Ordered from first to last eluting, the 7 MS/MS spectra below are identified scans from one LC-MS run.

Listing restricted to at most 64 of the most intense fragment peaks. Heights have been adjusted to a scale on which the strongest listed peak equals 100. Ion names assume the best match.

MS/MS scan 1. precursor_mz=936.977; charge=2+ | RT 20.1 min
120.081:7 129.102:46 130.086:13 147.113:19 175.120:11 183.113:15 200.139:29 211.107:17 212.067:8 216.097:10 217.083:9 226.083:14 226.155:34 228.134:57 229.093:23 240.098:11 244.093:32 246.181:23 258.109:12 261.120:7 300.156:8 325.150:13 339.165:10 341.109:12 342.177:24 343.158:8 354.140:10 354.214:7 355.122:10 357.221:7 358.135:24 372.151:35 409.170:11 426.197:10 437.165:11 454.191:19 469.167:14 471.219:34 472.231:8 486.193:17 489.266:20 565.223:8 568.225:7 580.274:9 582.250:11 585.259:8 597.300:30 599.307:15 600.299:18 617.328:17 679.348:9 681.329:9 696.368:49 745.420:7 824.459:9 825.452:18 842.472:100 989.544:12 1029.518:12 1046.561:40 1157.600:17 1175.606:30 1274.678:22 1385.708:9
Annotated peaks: y1+ +K 147.113 | y2+ +V 246.181 | y4+ +NE 489.266 | y5+ +Q 617.328 | y6+ +K 745.420 | y7+ +P 842.472 | y8+ +F 989.544 | y9+ +G 1046.561 | y10+ +E 1175.606 | y11+ +V 1274.678 | b2+ +IN 228.134 | b3+ +N 342.177 | b4+ +E 471.219 | y1-H2O+ 129.102 | y1-NH3+ 130.086 | y5-NH3+ 600.299 | y7-H2O+ 824.459 | y7-NH3+ 825.452 | y10-H2O+ 1157.600 | y12-NH3+ 1385.708 | b2-NH3+ 211.107 | b3-NH3+ 325.150 | b4-NH3+ 454.191 | b5-NH3+ 582.250 | a2+ 200.139 | int. NE-CO 216.097 | int. NE-H2O 226.083 | int. PK 226.155 | int. NN 229.093 | int. EQ-H2O 240.098 | int. NE 244.093 | int. EQ 258.109 | int. NEQ-H2O 354.140 | int. PKQ 354.214 | int. NNE 358.135 | int. NEQ 372.151 | int. NNEQ 486.193 | int. PKQNE 597.300 | int. PKQNEV 696.368 | F immonium 120.081
Assignment: INNEQVEGFPKQNEVK
How sure: 99%
Modified residues: none; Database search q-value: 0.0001

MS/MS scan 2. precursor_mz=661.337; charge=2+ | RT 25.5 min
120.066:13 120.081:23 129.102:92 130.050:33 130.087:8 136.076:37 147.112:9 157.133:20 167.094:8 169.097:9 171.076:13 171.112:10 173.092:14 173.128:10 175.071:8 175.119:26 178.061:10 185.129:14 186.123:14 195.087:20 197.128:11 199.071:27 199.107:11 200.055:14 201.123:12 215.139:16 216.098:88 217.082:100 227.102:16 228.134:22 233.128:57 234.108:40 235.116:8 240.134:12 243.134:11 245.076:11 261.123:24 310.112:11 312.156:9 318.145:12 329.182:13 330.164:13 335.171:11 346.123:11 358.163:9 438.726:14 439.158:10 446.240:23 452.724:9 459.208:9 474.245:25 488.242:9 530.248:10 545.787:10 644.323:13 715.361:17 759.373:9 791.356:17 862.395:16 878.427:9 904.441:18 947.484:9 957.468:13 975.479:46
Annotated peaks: y1+ +T 120.066 | y2+ +N 234.108 | b2+ +PY 261.123 | b3+ +G 318.145 | b4+ +K 446.240 | b7+ +TDE 791.356 | b8+ +L 904.441 | b8++ 452.724 | b9+ +A 975.479 | b9++ 488.242 | y2-H2O+ 216.098 | y2-NH3+ 217.082 | y3-H2O+ 329.182 | y3-NH3+ 330.164 | b9-H2O+ 957.468 | a2+ 233.128 | a9+ 947.484 | int. LA-CO 157.133 | int. LA 185.129 | int. GK 186.123 | int. EL-CO 215.139 | int. IN 228.134 | int. EL 243.134 | int. DE 245.076 | int. TDE 346.123 | int. DEL 358.163 | int. TDEL 459.208 | Y immonium 136.076
Assignment: PYGKTDELAINT
How sure: 99%
Modified residues: none; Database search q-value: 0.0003

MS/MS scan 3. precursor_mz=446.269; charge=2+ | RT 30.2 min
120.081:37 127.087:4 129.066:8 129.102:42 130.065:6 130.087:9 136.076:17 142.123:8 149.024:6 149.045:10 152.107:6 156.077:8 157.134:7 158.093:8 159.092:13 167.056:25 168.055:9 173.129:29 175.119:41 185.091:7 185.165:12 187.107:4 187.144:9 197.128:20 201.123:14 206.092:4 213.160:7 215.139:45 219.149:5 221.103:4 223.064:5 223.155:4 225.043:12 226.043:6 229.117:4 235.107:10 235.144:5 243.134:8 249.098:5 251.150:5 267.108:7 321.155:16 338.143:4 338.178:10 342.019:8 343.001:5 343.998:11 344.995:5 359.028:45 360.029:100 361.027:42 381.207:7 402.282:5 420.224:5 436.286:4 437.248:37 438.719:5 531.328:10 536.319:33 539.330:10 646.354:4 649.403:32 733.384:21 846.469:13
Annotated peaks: y1+ +R 175.119 | y2+ +Y 338.178 | y3+ +V 437.248 | y4+ +V 536.319 | y5+ +L 649.403 | b2+ +EI 243.134 | y1-NH3+ 158.093 | y2-NH3+ 321.155 | y3-NH3+ 420.224 | a2+ 215.139 | Y immonium 136.076
Assignment: EILVVYR
How sure: 98%
Modified residues: none; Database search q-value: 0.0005

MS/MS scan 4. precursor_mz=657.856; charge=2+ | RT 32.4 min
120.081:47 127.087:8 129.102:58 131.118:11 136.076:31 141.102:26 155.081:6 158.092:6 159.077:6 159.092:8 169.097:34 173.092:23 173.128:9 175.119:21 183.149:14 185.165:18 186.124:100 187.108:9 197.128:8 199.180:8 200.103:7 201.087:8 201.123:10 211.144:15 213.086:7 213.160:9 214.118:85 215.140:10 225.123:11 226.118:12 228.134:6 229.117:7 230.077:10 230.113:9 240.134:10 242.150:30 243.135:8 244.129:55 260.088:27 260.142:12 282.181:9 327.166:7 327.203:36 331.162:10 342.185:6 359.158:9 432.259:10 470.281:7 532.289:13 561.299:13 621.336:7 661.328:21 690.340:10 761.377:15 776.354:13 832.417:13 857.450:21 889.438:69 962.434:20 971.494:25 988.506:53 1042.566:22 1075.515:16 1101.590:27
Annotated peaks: y1+ +R 175.119 | y4+ +VTG 432.259 | y5+ +E 561.299 | y6+ +E 690.340 | y7+ +A 761.377 | y8+ +A 832.417 | y9+ +G 889.438 | y10+ +V 988.506 | y11+ +I 1101.590 | b2+ +NV 214.118 | b3+ +I 327.203 | y1-NH3+ 158.092 | a2+ 186.124 | int. GAA 200.103 | int. VGA 228.134
Assignment: NVIVGAAEEVTGR
How sure: 99%
Modified residues: none; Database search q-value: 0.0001

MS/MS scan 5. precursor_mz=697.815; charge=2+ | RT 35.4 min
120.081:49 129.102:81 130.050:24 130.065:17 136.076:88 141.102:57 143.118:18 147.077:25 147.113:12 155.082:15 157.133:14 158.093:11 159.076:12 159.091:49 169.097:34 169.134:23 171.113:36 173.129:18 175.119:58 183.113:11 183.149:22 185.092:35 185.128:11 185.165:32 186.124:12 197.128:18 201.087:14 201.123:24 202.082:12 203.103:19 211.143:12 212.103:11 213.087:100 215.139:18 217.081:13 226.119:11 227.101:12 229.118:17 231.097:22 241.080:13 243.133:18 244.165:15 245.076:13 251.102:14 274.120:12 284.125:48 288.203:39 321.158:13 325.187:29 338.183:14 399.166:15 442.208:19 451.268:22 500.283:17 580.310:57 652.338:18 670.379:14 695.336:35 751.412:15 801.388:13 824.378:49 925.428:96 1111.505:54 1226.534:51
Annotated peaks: y1+ +R 175.119 | y2+ +Y 338.183 | y3+ +L 451.268 | y4+ +E 580.310 | y5+ +D 695.336 | y6+ +E 824.378 | y7+ +T 925.428 | y8+ +W 1111.505 | y9+ +D 1226.534 | b2+ +AP 169.097 | b3+ +D 284.125 | y1-NH3+ 158.093 | y2-NH3+ 321.158 | a2+ 141.102 | int. PD-CO 185.092 | int. TE-CO 203.103 | int. PD 213.087 | int. EL-CO 215.139 | int. ED-CO 217.081 | int. TE 231.097 | int. EL 243.133 | int. ED 245.076 | int. PDW 399.166 | Y immonium 136.076 | W immonium 159.091
Assignment: APDWTEDELYR
How sure: 99%
Modified residues: none; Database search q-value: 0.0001

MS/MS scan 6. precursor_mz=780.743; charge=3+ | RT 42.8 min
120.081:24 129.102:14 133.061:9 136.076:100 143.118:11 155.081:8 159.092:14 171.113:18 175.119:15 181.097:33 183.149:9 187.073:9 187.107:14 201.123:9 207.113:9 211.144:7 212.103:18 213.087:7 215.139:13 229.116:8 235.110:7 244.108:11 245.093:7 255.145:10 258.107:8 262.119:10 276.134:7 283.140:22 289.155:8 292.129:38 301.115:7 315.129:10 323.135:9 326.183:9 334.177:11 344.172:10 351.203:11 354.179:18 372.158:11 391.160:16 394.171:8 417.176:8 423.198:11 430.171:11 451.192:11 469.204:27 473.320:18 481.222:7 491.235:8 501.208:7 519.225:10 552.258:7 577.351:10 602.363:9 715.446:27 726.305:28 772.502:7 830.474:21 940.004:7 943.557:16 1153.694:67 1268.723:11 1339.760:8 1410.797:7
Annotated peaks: y1+ +R 175.119 | y4+ +GLK 473.320 | y5+ +E 602.363 | y6+ +L 715.446 | y7+ +D 830.474 | y8+ +L 943.557 | y10+ +PL 1153.694 | y10++ 577.351 | y11+ +D 1268.723 | y12+ +A 1339.760 | y13+ +A 1410.797 | y19++ 940.004 | b2+ +VA 171.113 | b3+ +Y 334.177 | a2+ 143.118 | int. PGG 212.103 | int. AAD 258.107 | int. QPG 283.140 | int. GAAD 315.129 | int. PGGAA 354.179 | int. PGGAAD 469.204 | Y immonium 136.076
Assignment: VAYQPGGAADAADPLLDLEGLKR
How sure: 99%
Modified residues: none; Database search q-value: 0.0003

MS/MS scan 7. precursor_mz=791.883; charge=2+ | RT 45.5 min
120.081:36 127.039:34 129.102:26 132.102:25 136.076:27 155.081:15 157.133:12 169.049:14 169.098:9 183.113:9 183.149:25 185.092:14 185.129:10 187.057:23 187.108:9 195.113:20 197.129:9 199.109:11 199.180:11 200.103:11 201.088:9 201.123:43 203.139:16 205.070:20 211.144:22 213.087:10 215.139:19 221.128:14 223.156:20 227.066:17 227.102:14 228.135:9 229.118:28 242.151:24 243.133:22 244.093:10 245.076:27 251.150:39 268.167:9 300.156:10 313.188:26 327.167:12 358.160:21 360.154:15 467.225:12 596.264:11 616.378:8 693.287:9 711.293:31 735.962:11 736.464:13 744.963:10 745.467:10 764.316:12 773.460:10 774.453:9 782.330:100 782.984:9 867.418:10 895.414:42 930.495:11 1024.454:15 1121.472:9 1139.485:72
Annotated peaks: y1+ +L 132.102 | y2+ +A 203.139 | b2+ +HL 251.150 | b4+ +TD 467.225 | b5+ +E 596.264 | b6+ +D 711.293 | b7+ +A 782.330 | b8+ +L 895.414 | b9+ +E 1024.454 | b10+ +D 1139.485 | y2-H2O+ 185.129 | y3-H2O+ 313.188 | b6-H2O+ 693.287 | b7-H2O+ 764.316 | b10-H2O+ 1121.472 | a2+ 223.156 | a8+ 867.418 | int. DAL 300.156 | int. LED 358.160
Assignment: HLTDEDALEDLQAL
How sure: 99%
Modified residues: none; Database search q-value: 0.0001

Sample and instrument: The sample was digested using trypsin. Recorded on Q Exactive.